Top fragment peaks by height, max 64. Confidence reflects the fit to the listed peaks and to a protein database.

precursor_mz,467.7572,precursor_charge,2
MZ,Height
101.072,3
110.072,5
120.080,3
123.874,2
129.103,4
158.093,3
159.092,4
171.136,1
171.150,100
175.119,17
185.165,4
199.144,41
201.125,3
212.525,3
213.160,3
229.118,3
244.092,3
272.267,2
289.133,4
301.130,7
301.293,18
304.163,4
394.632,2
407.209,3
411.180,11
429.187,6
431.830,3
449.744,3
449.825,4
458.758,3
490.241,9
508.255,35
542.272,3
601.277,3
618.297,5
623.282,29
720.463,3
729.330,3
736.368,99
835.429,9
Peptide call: VVLDTTMR
Estimated probability: 0.99
Could also be: -
Formula: C39H71N11O13S | Backbone bonds with an ion: 6 of 7 | Protein match: Cartilage oligomeric matrix protein (COMP, P49747) | Position in protein: 711-718 | Taxon: Homo sapiens | Observed mass: 933.500 Da | Termini: one end was not made by the enzyme | Order taken from the database: T6-M7
Identified fragments: 158.093 is y1-NH3 | 171.150 is a2 | 175.119 is y1 | 185.165 is int(VL-CO) | 199.144 is b2 | 201.125 is int(LD-CO) | 213.160 is int(VL) | 229.118 is int(LD) | 289.133 is y2-NH3 | 407.209 is y3 | 490.241 is y4-H2O | 508.255 is y4 | 623.282 is y5 | 736.368 is y6 | 835.429 is y7

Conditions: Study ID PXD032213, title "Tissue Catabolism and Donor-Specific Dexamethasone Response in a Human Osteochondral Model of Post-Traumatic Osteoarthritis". The sample is from Homo sapiens. Sample conditions: material: articular cartilage; clinical group: normal (Collins grade 0-1); treatment: no treatment; time: 21 days culture; medium: low-glucose phenol red-free DMEM. The proteins underwent trypsin digestion. The fragmentation method was HCD, and the measurements were made on Q Exactive HF-X.